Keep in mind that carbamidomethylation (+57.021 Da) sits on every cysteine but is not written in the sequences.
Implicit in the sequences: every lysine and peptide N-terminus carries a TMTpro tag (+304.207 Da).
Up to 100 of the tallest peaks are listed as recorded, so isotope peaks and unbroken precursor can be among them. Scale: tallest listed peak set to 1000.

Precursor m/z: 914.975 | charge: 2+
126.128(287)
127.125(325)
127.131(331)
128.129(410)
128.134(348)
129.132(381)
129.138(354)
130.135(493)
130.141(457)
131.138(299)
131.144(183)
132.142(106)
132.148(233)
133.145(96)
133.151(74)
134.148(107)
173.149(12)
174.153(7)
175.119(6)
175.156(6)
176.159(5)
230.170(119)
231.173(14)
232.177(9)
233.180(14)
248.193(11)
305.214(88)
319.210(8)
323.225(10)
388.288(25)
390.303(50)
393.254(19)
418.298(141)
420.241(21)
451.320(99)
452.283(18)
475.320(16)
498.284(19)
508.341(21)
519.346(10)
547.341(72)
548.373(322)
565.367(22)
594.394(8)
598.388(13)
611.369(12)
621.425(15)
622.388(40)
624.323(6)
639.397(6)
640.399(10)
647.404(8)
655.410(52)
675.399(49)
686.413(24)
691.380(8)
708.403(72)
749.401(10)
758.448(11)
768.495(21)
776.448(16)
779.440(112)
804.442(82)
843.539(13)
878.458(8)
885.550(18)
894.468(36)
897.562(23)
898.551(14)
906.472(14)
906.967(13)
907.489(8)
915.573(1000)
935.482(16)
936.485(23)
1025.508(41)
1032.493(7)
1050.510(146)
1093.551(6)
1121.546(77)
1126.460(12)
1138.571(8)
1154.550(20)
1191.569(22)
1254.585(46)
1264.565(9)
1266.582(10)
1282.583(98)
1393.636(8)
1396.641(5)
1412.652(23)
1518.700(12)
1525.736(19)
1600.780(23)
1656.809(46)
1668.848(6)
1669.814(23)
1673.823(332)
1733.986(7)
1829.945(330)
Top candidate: LEQEMDACPK
How sure: very strong, 99%
Competing matches: -
Modified residues: only the fixed ones
Intensity explained: 68%
Bond coverage: 9 of 9
Protein's organism: Python bivittatus
Fragment assignments: reporter 126.128 | reporter 127.125 | reporter 127.131 | reporter 128.129 | reporter 128.134 | reporter 129.132 | reporter 129.138 | reporter 130.135 | reporter 130.141 | reporter 131.138 | reporter 131.144 | reporter 132.142 | reporter 132.148 | reporter 133.145 | reporter 133.151 | reporter 134.148 | tag ion 305.214 | a1 390.303 | b1 418.298 | y1 451.320 | a2 519.346 | b2 547.341 | y2 548.373 | a3 647.404 | b3 675.399 | y3-NH3 691.380 | y3 708.403 | a4 776.448 | y4 779.440 | b4 804.442 | y5 894.468 | a5 907.489 | b5 935.482 | y6 1025.508 | b6-H2O 1032.493 | b6 1050.510 | a7 1093.551 | b7 1121.546 | y7 1154.550 | y9-H2O 1393.636

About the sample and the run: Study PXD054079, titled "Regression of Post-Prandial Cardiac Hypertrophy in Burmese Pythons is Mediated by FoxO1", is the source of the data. This sample is of Python bivittatus origin. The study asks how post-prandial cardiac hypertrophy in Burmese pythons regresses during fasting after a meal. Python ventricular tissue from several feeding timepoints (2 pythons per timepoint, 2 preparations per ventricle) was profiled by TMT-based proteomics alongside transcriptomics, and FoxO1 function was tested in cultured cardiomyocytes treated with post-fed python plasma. Conditions of this sample: material: heart ventricle tissue; mixed: pooled feeding timepoints (TMT multiplex). The peptides result from digestion with trypsin. Spectra from Q Exactive HF-X. Fragments with a clear isotope pattern were recalculated as singly charged ions.